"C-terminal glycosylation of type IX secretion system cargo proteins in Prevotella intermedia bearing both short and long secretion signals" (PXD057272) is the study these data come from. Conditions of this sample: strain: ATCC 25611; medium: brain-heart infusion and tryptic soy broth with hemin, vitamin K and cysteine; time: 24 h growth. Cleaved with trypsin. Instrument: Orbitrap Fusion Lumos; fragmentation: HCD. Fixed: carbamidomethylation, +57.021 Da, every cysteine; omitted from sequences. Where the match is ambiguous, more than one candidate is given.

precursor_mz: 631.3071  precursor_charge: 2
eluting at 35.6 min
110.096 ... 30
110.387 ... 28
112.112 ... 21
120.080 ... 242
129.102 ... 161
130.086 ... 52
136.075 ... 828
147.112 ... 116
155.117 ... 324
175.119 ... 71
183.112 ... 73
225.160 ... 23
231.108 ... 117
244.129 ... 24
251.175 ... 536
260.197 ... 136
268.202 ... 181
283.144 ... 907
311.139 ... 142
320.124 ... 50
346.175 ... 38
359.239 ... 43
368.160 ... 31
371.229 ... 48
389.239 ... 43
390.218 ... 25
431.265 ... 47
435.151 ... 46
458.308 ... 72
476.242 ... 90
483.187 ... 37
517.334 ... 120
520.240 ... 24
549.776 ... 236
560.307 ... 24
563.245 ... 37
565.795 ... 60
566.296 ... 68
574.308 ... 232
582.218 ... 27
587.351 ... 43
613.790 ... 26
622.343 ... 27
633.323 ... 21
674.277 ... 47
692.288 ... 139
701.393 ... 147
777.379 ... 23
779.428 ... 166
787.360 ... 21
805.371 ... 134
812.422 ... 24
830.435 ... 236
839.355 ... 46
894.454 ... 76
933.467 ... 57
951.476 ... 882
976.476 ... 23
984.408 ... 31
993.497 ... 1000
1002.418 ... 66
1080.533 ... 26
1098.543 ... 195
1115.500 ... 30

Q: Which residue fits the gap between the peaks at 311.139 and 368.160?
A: Delta = 57.021; match: glycine (G) (residue mass 57.021).

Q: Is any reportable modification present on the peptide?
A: No, nothing to report.

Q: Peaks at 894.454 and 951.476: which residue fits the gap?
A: It works out to 57.022, which fits glycine (G) (residue mass 57.021).

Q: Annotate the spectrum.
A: {"120.080": "immonium F", "129.102": "y_1-18", "130.086": "y_1-17", "136.075": "immonium Y", "147.112": "y_1", "244.129": "DK internal", "260.197": "y_2", "283.144": "a_2", "311.139": "b_2", "320.124": "FGD internal", "368.160": "b_3", "371.229": "y_3-18", "389.239": "y_3", "390.218": "y_6(2+)", "435.151": "GDFD internal", "476.242": "y_8(2+)", "483.187": "b_4", "517.334": "y_4", "520.240": "FDKE internal", "549.776": "y_9(2+)", "779.428": "y_6", "894.454": "y_7", "933.467": "y_8-18", "951.476": "y_8", "984.408": "b_8-18", "1002.418": "b_8", "1080.533": "y_9-18", "1098.543": "y_9", "1115.500": "b_9"}

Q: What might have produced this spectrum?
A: {"YFGDFDKELK": "99%"}

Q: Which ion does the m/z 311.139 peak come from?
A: m/z 311.139 is due to b_2, that is, the first 2 residues (YF), charge 1+.

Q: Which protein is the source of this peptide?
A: DUF5689 domain-containing protein (CTM53_00355, A0AAJ3VDA0), residues 369 to 378; the same sequence is also encoded elsewhere (other genes: 13).

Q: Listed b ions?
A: b2, b3, b4, b8 and b9.

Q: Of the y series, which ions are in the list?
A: y1, y2, y3, y4, y6, y7, y8 and y9.